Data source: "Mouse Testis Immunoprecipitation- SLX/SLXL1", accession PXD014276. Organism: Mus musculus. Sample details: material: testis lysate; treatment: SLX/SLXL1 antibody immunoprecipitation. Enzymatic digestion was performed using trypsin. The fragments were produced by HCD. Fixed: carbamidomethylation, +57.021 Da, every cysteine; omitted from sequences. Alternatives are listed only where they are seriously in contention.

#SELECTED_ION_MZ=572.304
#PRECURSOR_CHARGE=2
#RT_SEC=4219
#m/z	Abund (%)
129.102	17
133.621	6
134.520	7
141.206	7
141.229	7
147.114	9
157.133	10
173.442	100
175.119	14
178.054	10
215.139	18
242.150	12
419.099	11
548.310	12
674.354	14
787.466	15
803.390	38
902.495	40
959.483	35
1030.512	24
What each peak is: 157.133 = a2, 175.119 = y1, 242.150 = b3, 674.354 = y5, 803.390 = y6, 959.483 = y8, 1030.512 = y9
Call: LAGVEEELQR, probability 0.99
Molecular formula: C48H82N14O18 | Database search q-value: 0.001 | Organism: Mus musculus